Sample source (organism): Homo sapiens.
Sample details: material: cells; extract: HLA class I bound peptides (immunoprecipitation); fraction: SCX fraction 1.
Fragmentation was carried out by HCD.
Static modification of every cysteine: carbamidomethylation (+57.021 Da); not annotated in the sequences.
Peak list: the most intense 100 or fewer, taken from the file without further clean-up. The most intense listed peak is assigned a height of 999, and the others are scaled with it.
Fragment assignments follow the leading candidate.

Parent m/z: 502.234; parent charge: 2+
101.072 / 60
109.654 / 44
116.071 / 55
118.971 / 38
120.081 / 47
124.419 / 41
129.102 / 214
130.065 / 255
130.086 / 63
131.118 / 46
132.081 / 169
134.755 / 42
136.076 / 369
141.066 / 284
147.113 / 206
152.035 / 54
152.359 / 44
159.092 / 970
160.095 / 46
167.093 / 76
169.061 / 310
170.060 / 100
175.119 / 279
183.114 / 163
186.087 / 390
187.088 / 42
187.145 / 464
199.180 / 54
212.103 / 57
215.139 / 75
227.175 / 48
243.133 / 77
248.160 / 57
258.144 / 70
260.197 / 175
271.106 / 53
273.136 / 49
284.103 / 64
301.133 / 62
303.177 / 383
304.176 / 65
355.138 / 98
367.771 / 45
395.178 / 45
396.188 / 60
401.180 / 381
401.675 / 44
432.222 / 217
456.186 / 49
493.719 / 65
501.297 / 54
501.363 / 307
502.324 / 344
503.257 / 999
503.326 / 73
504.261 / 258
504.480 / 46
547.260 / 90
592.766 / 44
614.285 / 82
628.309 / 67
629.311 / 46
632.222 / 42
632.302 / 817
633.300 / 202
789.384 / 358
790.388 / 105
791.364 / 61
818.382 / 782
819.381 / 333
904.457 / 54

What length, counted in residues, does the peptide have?
8 residues.

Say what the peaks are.
imm Q at 101.07, imm W at 159.09, imm W+i at 160.10, b2-NH3 at 169.06, y1 at 175.12, b2 at 186.09, y2 at 303.18, b3-NH3 at 355.14, y6-NH3²⁺ at 401.18, y3 at 432.22, parent-NH3²⁺ at 493.72, y5-H2O at 614.29, y5 at 632.30, y5+i at 633.30, y6 at 818.38, y6+i at 819.38

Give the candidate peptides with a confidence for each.
ANWEAQ(deam)QR, 90%; ANWEAQQ(deam)R, 5%
The site of the modification is ambiguous.

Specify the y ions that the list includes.
y1, y2, y3, y5 and y6.

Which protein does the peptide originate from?
Septin-7 (SEPTIN7, Q16181), residues 409 to 416.

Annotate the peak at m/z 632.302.
m/z 632.302 is due to y5, that is, the last 5 residues (EAQQR), charge 1+.